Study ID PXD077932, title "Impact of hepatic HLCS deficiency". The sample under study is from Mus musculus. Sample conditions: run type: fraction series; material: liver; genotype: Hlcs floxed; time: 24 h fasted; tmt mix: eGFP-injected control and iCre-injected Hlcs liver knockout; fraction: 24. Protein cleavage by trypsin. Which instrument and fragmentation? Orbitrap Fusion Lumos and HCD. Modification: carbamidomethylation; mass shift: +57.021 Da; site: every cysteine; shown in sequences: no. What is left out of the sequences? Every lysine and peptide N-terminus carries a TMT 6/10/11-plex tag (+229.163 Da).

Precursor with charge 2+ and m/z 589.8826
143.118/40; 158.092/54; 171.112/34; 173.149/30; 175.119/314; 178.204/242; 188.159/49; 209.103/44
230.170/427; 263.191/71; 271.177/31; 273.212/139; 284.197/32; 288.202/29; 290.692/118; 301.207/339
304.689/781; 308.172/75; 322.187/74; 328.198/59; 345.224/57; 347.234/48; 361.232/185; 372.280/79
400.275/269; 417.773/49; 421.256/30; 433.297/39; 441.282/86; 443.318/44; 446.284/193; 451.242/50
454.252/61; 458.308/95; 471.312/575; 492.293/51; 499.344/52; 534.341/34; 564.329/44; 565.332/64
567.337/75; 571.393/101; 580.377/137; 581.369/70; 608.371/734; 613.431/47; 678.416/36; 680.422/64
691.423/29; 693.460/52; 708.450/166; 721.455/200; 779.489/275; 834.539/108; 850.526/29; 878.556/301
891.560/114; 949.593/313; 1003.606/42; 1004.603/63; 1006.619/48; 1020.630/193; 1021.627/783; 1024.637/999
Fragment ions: 143.12 (internal VA-CO); 158.09 (y1-NH3); 171.11 (internal VA); 175.12 (y1); 209.10 (internal AH); 230.17 (tag ion); 271.18 (y2-NH3); 273.21 (a1); 284.20 (internal ILG); 288.20 (y2); 301.21 (b1); 304.69 (b4^2); 308.17 (internal VAH); 322.19 (internal AHI); 328.20 (y3-NH3); 345.22 (y3); 361.23 (b5^2); 372.28 (a2); 400.28 (b2); 417.77 (b6^2); 421.26 (internal VAHI); 441.28 (y4-NH3); 443.32 (a3); 446.28 (b7^2); 458.31 (y4); 471.31 (b3); 571.39 (y5); 580.38 (a4); 581.37 (precursor-NH3^2); 608.37 (b4); 691.42 (y6-NH3); 693.46 (a5); 708.45 (y6); 721.46 (b5); 779.49 (y7); 834.54 (b6); 878.56 (y8); 891.56 (b7)
Candidate peptides: {"AVAHILGIR": "99%"}
Error: +0.7 ppm | Intensity explained: 64% | Cleavages seen: 8 of 8 | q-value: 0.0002 | From protein: Fatty acid synthase (Fasn, P19096) | Protein's organism: Mus musculus | Measured neutral mass: 1177.751 Da